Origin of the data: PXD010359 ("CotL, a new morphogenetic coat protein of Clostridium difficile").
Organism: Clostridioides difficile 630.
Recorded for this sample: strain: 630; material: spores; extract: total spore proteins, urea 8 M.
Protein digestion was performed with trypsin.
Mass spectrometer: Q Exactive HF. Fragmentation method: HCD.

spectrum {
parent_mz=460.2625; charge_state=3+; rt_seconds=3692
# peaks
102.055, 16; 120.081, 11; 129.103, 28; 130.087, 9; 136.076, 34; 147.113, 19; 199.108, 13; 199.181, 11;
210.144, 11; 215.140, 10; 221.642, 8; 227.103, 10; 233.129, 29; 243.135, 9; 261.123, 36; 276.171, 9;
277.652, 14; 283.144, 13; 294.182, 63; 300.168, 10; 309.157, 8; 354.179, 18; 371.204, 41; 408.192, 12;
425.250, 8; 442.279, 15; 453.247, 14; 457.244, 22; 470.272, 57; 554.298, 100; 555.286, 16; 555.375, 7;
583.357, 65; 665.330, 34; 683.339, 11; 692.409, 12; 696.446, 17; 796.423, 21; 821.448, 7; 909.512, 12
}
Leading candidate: KGNAVLLEPYFK
How sure: very high, 99%
Modifications: none
Elemental formula: C66H103N15O17
Explained intensity: 90%
Cleavages seen: 9 of 11
Source protein: Elongation factor G (fusA, Q18CF4)
Species: Clostridioides difficile
Neutral mass: 1377.766 Da
Marked peaks: E immonium = 102.055 | F immonium = 120.081 | y1-H2O = 129.103 | y1-NH3 = 130.087 | Y immonium = 136.076 | y1 = 147.113 | int EP-CO = 199.108 | int LE-CO = 215.140 | int EP = 227.103 | int PY-CO = 233.129 | int LE = 243.135 | int PY = 261.123 | y2-H2O = 276.171 | y4++ = 277.652 | b3-NH3 = 283.144 | y2 = 294.182 | b3 = 300.168 | b4-NH3 = 354.179 | b4 = 371.204 | int PYF = 408.192 | a5 = 442.279 | b5-NH3 = 453.247 | y3 = 457.244 | b5 = 470.272 | y4 = 554.298 | b6 = 583.357 | y5-H2O = 665.330 | y5 = 683.339 | b7 = 696.446 | y6 = 796.423 | y7 = 909.512